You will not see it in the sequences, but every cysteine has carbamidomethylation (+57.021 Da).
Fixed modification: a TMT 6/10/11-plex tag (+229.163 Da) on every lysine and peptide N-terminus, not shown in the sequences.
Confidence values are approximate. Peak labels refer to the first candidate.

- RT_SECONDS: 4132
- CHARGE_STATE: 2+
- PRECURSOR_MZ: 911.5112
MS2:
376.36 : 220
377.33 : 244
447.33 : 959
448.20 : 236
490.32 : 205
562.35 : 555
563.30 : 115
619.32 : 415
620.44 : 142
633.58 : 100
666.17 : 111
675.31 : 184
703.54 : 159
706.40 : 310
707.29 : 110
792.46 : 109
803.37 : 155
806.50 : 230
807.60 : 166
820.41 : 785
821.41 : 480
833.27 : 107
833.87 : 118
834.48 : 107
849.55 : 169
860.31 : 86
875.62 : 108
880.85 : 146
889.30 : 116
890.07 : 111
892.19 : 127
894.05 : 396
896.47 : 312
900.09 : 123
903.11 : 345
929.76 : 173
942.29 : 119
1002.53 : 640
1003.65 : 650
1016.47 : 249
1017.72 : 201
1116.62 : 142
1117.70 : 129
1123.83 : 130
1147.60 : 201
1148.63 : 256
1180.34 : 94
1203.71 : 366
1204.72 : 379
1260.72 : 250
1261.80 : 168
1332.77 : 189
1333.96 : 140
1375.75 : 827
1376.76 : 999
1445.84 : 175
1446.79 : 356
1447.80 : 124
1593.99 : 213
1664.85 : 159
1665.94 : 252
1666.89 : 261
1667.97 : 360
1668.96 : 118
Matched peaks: y1 (376.36), y2 (447.33), y3 (562.35), y4 (675.31), y5 (806.50), y7 (1002.53), y8 (1116.62), y9 (1203.71), y10 (1332.77), y11 (1445.84), b1 (377.33), b2 (490.32), b3 (619.32), b4 (706.40), b5 (820.41), b7 (1016.47), b8 (1147.60), b9 (1260.72), b10 (1375.75), b11 (1446.79), b5-NH3 (803.37), a5 (792.46), y2 13C (448.20), y3 13C (563.30), b3 13C (620.44), b4 13C (707.29), b5 13C (821.41), b9 13C (1261.80), y10 13C (1333.96), b11 13C (1447.80)
Peptide call: FLESNPVMIDAK (secure)
PTMs: only the fixed ones | Chemical formula: C77[13C]8H138N16[15N]2O23S | Monoisotopic mass: 1821.0112 Da | Precursor mass error: -1.8 ppm | Intensity explained: 56% | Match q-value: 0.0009 | Species: Mus musculus | Measured neutral mass: 1821.008 Da | Order not shown by the fragments: P6-V7

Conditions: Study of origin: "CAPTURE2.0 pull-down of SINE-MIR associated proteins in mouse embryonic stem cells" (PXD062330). Sample organism: Mus musculus. The study asks which proteins associate with MIR (a SINE transposable element family) in mouse embryonic stem cells. Cell lines expressing biotinylated dCas9 with MIR-targeting sgRNAs were used for CAPTURE2.0 biotin pull-down, and the captured proteins were quantified by TMT-labelled mass spectrometry, with the conditions multiplexed in one run. enzyme=trypsin. Precursors were fragmented using CID; instrument: Orbitrap Eclipse. Low-resolution MS/MS; allow 0.5 m/z on fragment masses.